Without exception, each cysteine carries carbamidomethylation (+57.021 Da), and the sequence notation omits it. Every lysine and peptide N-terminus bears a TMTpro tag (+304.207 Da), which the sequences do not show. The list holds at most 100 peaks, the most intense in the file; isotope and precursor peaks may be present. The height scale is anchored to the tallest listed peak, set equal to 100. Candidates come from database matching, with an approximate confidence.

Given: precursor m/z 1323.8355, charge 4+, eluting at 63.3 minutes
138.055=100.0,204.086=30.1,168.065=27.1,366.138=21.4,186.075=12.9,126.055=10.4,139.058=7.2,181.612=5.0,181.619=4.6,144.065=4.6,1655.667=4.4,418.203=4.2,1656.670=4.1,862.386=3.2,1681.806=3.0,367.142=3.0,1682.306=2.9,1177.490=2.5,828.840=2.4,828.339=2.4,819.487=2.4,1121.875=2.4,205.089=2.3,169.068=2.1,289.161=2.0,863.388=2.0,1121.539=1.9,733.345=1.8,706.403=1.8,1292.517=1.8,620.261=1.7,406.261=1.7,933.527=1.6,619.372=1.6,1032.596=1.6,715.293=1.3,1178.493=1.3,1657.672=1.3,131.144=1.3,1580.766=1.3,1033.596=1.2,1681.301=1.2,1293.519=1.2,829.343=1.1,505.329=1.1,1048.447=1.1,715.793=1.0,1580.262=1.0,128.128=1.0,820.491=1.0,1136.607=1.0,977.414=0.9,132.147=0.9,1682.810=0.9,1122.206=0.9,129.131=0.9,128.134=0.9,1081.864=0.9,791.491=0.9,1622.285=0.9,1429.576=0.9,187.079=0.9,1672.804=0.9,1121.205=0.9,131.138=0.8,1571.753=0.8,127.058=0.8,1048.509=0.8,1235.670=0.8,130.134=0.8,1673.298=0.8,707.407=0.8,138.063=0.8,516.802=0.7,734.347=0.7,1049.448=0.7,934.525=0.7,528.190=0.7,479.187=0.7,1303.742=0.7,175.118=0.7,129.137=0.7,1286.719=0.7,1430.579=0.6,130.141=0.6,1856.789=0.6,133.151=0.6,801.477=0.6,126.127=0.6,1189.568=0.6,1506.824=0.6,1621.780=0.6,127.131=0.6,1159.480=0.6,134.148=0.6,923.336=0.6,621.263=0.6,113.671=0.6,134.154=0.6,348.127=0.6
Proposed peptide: no reliable match
Measured neutral mass: 5291.313 Da

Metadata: The sample was sourced from Homo sapiens. Experimental condition: strain: RPE1; material: cells; tmt mix: wild type and Cdh1 mutant, barasertib and untreated. Digestion enzyme: trypsin. How were the spectra acquired? On Orbitrap Eclipse, using HCD.